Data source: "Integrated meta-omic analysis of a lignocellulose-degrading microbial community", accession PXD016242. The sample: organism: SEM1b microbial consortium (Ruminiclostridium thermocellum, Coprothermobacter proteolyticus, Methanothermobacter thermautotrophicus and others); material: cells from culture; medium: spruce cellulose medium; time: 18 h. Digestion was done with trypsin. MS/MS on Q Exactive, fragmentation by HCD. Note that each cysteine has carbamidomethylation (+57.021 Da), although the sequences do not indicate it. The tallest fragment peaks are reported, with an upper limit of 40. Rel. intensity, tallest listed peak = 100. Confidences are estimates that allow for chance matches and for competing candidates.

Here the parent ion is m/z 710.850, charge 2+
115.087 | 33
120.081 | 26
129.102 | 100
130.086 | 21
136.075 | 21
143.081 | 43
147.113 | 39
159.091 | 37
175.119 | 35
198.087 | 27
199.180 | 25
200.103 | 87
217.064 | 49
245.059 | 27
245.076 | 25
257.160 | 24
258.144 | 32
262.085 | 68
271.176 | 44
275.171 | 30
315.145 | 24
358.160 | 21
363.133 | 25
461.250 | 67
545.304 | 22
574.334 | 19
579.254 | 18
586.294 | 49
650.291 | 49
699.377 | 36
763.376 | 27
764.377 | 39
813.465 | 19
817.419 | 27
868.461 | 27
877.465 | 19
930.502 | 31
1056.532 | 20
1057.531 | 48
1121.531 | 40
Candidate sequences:
  M(ox)NTQLNEIWQK | 99%
Molecular formula: C61H97N17O20S
Explained intensity: 40%
Cleavages seen: 8 of 10
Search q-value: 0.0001
Interpreted peaks: y1 (147.113); y2 (275.171); y3 (461.250); y4 (574.334); y6 (817.419); y7 (930.502); b2 (262.085); b3 (363.133); y1-H2O (129.102); y1-NH3 (130.086); y2-H2O (257.160); y2-NH3 (258.144); b2-CH4SO (198.087); b2-NH3 (245.059); immonium W (159.091)